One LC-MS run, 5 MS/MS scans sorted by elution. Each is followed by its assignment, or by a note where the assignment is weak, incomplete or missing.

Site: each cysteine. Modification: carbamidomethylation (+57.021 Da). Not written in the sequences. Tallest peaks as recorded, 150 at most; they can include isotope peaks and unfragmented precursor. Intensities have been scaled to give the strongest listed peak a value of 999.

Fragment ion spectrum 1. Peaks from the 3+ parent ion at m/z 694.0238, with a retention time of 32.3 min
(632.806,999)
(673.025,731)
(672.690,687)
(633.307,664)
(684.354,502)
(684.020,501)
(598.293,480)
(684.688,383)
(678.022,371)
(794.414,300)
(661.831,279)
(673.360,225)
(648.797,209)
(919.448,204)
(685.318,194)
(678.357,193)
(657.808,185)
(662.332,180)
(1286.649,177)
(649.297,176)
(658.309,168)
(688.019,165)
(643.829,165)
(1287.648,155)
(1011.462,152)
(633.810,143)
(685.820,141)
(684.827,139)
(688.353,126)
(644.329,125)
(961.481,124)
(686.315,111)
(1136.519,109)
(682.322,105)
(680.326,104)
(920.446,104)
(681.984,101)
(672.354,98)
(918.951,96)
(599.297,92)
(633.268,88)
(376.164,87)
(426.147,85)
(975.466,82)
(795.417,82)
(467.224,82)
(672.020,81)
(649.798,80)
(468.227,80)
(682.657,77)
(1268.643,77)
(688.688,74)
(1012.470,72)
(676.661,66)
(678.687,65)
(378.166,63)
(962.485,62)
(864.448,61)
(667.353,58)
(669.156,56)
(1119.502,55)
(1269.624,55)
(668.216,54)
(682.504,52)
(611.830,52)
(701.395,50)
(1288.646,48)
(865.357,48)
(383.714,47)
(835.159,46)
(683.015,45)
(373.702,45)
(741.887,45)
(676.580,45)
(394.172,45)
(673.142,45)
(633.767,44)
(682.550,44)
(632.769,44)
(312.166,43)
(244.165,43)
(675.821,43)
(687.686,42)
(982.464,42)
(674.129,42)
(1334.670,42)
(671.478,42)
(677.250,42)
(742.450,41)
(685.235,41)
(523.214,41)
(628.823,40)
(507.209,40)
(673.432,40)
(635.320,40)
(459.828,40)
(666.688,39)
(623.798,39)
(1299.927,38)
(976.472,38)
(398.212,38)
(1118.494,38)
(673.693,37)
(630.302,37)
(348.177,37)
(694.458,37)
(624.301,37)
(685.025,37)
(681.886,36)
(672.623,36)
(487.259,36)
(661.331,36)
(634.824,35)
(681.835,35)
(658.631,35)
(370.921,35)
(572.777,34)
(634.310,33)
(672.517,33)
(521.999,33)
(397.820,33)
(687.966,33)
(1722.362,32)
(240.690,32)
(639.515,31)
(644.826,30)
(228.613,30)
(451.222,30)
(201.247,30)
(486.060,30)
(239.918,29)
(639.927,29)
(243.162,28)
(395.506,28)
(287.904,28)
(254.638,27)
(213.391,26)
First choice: RESPQPVPTLNDQM[Oxidation]ARPK [strong]
Calculated mass: 2079.0531 Da
Bonds covered: 6 of 17
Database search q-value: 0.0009
Precursor neutral mass: 2079.050 Da
Stretches of unproven order: R1-Q5, P8-L10, N11-D12, Q13-R16, P17-K18
Annotation: 673.025 precursor-CH4SO^3+i, 672.690 precursor-CH4SO^3, 598.293 b5, 794.414 b7, 673.360 precursor-CH4SO^3+2i, 919.448 b16^2+i, 1286.649 y11, 688.019 precursor-H2O^3, 643.829 y11^2, 1287.648 y11+i, 688.353 precursor-H2O^3+i, 644.329 y11^2+i, 918.951 b16^2, 599.297 b5+i, 975.466 y8, 795.417 b7+i, 1268.643 y11-H2O, 688.688 precursor-H2O^3+2i, 1269.624 y11-NH3, 611.830 y11-CH4SO^2, 1288.646 y11+2i, 373.702 y6^2, 741.887 y13^2, 244.165 y2, 1334.670 b12, 635.320 y11-NH3^2, 976.472 y8+i, 673.693 precursor-CH4SO^3+3i, 348.177 b6^2, 634.824 y11-H2O^2, 644.826 y11^2+2i

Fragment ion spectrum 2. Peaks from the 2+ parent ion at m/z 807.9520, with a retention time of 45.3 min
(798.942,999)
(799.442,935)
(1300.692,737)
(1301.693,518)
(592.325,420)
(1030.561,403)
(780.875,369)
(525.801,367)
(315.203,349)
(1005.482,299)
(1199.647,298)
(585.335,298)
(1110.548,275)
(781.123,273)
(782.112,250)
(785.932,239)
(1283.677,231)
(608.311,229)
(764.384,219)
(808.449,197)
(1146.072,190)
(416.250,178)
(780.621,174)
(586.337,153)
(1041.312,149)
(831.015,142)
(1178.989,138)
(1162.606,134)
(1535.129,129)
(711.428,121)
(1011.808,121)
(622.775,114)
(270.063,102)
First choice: RSEIVPLTTAMTPAK [weak]
Precursor neutral mass: 1613.889 Da
Annotation: 798.942 precursor-H2O^2, 799.442 precursor-H2O^2+i, 1300.692 b12, 1301.693 b12+i, 1030.561 y10, 525.801 b10-H2O^2, 315.203 y3, 1199.647 b11, 585.335 b5, 1283.677 b12-NH3, 416.250 y4, 586.337 b5+i

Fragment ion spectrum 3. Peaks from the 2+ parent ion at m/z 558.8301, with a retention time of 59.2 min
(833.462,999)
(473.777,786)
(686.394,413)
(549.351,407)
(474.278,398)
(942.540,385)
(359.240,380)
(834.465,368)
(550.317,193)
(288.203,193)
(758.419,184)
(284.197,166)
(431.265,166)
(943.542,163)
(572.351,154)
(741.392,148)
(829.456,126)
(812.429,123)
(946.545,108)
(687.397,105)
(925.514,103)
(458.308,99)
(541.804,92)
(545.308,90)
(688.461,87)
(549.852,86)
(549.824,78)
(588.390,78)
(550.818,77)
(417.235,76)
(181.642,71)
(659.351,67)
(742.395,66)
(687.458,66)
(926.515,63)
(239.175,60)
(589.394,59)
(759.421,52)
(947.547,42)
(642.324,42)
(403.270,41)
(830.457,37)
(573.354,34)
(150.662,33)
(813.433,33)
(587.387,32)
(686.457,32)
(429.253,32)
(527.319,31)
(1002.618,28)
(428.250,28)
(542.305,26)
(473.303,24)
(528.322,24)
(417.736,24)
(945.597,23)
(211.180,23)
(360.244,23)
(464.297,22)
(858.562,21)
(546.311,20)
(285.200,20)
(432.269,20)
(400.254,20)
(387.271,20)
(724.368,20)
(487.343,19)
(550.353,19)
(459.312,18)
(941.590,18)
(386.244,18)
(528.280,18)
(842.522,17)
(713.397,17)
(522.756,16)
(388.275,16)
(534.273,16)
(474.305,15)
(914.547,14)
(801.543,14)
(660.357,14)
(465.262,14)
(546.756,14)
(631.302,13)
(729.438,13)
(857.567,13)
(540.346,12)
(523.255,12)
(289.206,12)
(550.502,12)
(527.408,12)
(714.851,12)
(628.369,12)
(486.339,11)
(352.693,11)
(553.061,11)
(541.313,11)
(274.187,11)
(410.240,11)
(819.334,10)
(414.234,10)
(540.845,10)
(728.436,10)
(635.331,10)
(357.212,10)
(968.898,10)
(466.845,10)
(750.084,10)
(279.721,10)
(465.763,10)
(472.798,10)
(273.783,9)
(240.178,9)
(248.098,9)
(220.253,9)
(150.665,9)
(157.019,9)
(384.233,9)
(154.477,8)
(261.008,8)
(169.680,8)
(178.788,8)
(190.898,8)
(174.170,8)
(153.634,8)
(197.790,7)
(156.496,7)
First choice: GLIFNNVAIR [very strong]
Calculated mass: 1115.6451 Da
Bonds covered: 8 of 9
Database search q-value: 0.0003
Precursor neutral mass: 1115.646 Da
Stretches of unproven order: G1-L2
Annotation: 833.462 y7, 473.777 y8^2, 686.394 y6, 474.278 y8^2+i, 942.540 b9, 359.240 y3, 834.465 y7+i, 550.317 precursor-NH3^2, 288.203 y2, 758.419 b7, 284.197 b3, 431.265 b4, 943.542 b9+i, 572.351 y5, 741.392 b7-NH3, 829.456 b8, 812.429 b8-NH3, 946.545 y8, 687.397 y6+i, 925.514 b9-NH3, 458.308 y4, 545.308 b5, 549.824 precursor-H2O^2, 550.818 precursor-NH3^2+i, 417.235 y7^2, 659.351 b6, 742.395 b7-NH3+i, 926.515 b9-NH3+i, 759.421 b7+i, 947.547 y8+i, 642.324 b6-NH3, 403.270 a4, 830.457 b8+i, 573.354 y5+i, 813.433 b8-NH3+i, 417.736 y7^2+i, 360.244 y3+i, 546.311 b5+i, 285.200 b3+i, 432.269 b4+i, 459.312 y4+i, 528.280 b5-NH3, 914.547 a9, 660.357 b6+i, 465.262 y8-NH3^2, 289.206 y2+i, 465.763 y8-NH3^2+i
Probably co-isolated: IGSGLVTVIVR, charge 2, m/z 557.35; its peaks: 274.187 y2, 387.271 y3, 428.250 b5, 486.339 y4, 527.319 b6, 587.387 y5, 628.369 b7, 686.457 y6

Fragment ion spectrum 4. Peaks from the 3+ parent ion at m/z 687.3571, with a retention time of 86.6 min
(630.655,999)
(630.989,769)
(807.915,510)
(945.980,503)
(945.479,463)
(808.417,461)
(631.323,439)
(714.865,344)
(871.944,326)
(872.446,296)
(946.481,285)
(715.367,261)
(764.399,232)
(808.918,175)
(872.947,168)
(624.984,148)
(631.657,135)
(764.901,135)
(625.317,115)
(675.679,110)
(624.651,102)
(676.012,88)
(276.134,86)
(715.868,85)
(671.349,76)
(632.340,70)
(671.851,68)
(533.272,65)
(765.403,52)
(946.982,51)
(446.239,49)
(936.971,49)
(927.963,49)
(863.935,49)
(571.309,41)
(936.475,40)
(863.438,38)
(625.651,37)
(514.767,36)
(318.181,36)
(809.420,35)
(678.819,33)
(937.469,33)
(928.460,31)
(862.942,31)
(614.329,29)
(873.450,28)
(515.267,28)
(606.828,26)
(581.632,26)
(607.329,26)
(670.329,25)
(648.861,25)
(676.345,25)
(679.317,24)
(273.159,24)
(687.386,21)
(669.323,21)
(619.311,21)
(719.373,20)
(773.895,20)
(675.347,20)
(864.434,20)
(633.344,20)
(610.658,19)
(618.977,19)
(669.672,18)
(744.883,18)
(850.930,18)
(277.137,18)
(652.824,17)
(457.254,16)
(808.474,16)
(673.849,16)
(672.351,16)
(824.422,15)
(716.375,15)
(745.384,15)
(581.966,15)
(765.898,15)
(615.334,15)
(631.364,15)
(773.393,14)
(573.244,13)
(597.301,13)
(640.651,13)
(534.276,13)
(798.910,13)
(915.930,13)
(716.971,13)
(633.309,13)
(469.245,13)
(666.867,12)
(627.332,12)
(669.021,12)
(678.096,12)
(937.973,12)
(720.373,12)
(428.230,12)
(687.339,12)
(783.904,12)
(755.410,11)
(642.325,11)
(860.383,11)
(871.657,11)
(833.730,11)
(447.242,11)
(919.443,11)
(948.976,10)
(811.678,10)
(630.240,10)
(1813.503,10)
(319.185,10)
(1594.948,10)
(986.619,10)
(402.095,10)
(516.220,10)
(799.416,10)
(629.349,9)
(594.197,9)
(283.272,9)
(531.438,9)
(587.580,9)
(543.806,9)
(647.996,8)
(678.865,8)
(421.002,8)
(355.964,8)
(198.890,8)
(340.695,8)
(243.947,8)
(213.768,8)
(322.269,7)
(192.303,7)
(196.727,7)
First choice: GIFQSVSEAIDAAHQAFLR [very strong]
Calculated mass: 2059.0487 Da
Bonds covered: 10 of 18
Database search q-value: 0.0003
Precursor neutral mass: 2059.049 Da
Stretches of unproven order: G1-I2, A12-R19
Annotation: 630.655 y17^3, 630.989 y17^3+i, 807.915 y15^2, 945.980 y17^2+i, 945.479 y17^2, 808.417 y15^2+i, 631.323 y17^3+2i, 714.865 y13^2, 871.944 y16^2, 872.446 y16^2+i, 946.481 y17^2+2i, 715.367 y13^2+i, 764.399 y14^2, 808.918 y15^2+2i, 872.947 y16^2+2i, 631.657 y17^3+3i, 764.901 y14^2+i, 276.134 internal FQ, 715.868 y13^2+2i, 671.349 y12^2, 632.340 b6, 671.851 y12^2+i, 533.272 b5, 765.403 y14^2+2i, 946.982 y17^2+3i, 446.239 b4, 936.971 y17-H2O^2+i, 863.935 y16-NH3^2+i, 571.309 y10^2, 936.475 y17-H2O^2, 863.438 y16-NH3^2, 514.767 y9^2, 318.181 b3, 809.420 y15^2+3i, 937.469 y17-H2O^2+2i, 862.942 y16-H2O^2, 614.329 b6-H2O, 873.450 y16^2+3i, 515.267 y9^2+i, 606.828 y11^2, 581.632 y16^3, 607.329 y11^2+i, 719.373 b7, 864.434 y16-NH3^2+2i, 633.344 b6+i, 277.137 internal FQ+i, 457.254 y8^2, 672.351 y12^2+2i, 716.375 y13^2+3i, 581.966 y16^3+i, 765.898 y14^2+3i, 615.334 b6-H2O+i, 534.276 b5+i, 798.910 y15-H2O^2, 937.973 y17-H2O^2+3i, 720.373 b7+i, 428.230 b4-H2O, 447.242 b4+i, 919.443 b9, 319.185 b3+i, 799.416 y15-H2O^2+i

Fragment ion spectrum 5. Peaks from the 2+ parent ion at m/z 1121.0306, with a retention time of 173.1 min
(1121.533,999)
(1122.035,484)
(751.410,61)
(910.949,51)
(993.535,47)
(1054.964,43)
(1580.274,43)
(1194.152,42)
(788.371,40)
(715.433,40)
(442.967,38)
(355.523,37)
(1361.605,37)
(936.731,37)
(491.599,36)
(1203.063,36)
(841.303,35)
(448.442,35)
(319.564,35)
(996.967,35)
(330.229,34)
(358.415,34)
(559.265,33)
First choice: TFGDVYGNEAGHIELQYTAR [strong]
Calculated mass: 2240.0498 Da
Bonds covered: 5 of 19
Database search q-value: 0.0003
Precursor neutral mass: 2240.047 Da
Stretches of unproven order: T1-F2, G3-D4, V5-H12, L15-R20
Annotation: 751.410 y6, 910.949 y16^2, 993.535 y8, 1361.605 b13, 996.967 y18^2

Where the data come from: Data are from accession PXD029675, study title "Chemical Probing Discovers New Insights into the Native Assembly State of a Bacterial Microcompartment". The sample was obtained from Salmonella enterica subsp. enterica serovar Typhimurium str. LT2. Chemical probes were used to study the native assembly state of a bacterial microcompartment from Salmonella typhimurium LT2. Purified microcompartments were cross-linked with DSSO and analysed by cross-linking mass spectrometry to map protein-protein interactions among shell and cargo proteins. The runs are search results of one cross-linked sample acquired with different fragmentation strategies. Sample details: strain: LT2; treatment: DSSO cross-linker. Proteins were digested with trypsin. MS instrument: Orbitrap Fusion Lumos | fragmentation: CID.